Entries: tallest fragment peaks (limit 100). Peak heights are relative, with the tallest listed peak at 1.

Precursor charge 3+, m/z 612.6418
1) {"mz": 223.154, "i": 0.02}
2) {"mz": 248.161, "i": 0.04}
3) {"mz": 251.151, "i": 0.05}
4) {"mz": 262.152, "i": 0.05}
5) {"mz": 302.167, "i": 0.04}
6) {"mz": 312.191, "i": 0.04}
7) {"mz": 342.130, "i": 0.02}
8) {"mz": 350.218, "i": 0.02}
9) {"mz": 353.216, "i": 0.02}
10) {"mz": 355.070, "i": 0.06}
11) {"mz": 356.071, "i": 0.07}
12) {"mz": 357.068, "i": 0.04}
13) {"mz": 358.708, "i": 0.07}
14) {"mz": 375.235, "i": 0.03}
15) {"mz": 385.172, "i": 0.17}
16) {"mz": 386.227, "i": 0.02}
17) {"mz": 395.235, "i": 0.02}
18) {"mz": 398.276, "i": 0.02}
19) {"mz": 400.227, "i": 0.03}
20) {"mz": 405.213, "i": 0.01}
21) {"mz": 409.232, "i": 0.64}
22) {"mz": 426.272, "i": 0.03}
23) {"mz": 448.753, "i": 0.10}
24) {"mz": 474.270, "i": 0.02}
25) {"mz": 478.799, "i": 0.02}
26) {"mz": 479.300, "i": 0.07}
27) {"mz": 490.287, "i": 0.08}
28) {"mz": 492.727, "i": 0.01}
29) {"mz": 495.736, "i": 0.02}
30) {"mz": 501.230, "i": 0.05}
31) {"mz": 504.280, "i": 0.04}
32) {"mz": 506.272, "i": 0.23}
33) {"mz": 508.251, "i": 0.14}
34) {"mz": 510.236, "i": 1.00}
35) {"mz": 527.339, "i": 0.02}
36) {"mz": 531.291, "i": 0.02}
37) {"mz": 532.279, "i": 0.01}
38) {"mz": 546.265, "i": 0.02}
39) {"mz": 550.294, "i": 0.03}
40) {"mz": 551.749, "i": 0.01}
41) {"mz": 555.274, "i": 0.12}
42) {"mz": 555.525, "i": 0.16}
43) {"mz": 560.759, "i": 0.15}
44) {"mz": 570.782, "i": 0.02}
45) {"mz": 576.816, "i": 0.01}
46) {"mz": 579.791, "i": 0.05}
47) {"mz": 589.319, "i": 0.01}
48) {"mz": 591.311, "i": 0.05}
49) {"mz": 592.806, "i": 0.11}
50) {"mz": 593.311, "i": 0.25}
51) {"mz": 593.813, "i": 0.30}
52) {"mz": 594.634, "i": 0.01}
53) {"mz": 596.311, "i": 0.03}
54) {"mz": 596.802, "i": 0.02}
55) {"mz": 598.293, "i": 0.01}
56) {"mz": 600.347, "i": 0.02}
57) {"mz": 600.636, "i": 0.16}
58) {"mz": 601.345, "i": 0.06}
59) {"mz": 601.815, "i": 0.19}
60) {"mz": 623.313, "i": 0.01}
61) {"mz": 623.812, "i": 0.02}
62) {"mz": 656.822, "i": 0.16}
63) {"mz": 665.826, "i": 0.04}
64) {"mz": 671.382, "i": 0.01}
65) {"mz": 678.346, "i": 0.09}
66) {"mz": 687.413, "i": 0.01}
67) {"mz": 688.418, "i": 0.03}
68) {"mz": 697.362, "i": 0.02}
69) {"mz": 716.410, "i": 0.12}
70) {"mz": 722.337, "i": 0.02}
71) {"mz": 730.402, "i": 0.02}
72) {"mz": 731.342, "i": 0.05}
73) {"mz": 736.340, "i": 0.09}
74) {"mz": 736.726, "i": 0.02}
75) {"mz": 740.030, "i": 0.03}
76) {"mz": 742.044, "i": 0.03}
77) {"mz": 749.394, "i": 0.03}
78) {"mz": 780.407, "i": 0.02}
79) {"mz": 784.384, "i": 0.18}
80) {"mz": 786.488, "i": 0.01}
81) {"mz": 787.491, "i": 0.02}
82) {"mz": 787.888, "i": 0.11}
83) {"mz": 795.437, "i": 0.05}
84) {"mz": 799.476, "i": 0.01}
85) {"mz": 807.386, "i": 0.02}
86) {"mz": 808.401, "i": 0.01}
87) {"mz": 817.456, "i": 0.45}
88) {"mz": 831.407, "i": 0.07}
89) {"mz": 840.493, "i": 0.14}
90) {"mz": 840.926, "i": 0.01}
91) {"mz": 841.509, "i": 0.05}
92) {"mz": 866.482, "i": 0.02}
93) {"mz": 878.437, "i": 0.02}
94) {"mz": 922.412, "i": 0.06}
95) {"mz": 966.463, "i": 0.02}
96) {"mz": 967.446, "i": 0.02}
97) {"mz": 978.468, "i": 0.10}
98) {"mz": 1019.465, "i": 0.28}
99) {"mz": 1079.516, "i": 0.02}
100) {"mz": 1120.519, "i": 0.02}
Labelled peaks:
y2 +SR: 262.152
y3 +L: 375.235
y4 +E: 504.280
y5 +S: 591.311
y6 +S: 678.346
y7 +E: 807.386
y8 +D: 922.412
y9 +P: 1019.465
y9²⁺: 510.236
y10 +T: 1120.519
y10²⁺: 560.759
y12²⁺ +PL: 665.826
b2 +HI: 251.151
b5 +SPA: 506.272
b6²⁺ +P: 302.167
b7 +L: 716.410
b7²⁺: 358.708
b8 +T: 817.456
b8²⁺: 409.232
b11²⁺ +PDE: 579.791
b12²⁺ +S: 623.313
b14²⁺ +SE: 731.342
b15²⁺ +L: 787.888
b16²⁺ +S: 831.407
y9-H2O²⁺: 501.230
y10-H2O²⁺: 551.749
y12-H2O²⁺: 656.822
y15-H2O²⁺: 784.384
y16-H2O²⁺: 840.926
b8-H2O²⁺: 400.227
b9-H2O²⁺: 448.753
b11-H2O²⁺: 570.782
b14-H2O²⁺: 722.337
a2: 223.154
a7: 688.418
internal-PLT: 312.191
internal-PDE: 342.130
Rank 1: HISPAPLTPDESSELSR (prob. 0.99)
Monoisotopic mass: 1834.9061 Da | Matched intensity: 58% | Residues the ladder does not order: H1-I2, S3-A5

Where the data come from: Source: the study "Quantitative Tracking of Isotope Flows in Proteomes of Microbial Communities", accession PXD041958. Sample conditions: organism: acid mine drainage microbial community; material: biofilm; time: time point 0; setting: laboratory bioreactor, 40 °C, aerobic. Digestion enzyme: trypsin. Precursors were fragmented using CID; instrument: LTQ Orbitrap Velos.